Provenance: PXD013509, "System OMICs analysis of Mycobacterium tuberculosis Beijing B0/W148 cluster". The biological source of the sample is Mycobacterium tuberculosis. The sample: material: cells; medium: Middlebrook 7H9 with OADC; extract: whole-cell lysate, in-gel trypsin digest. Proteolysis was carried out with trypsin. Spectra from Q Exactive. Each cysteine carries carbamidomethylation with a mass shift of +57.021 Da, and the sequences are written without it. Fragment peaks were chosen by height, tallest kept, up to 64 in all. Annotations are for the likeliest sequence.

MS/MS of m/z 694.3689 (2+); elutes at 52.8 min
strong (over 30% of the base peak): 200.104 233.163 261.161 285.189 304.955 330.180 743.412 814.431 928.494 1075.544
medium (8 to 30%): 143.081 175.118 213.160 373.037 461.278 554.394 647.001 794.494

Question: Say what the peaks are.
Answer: [(175.12, "y1 +R"), (743.41, "y7"), (814.43, "y8 +A"), (928.49, "y9 +N"), (1075.54, "y10 +F"), (143.08, "b2 +AA"), (200.10, "b3 +G"), (233.16, "int LF-CO"), (261.16, "int LF")]

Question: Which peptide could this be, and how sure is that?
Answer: AAGLFNAPASQ[+0.9840]LAR
Posterior probability: 0.90
Also possible: none found

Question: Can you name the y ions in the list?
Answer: y1, y7, y8, y9 and y10.

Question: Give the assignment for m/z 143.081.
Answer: m/z 143.081, ion b2, the first 2 residues (AA), charge 1+.

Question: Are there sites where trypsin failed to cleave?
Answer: There are none.

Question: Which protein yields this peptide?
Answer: Large ribosomal subunit protein uL10 (rplJ, P9WHE7), residues 147 to 160.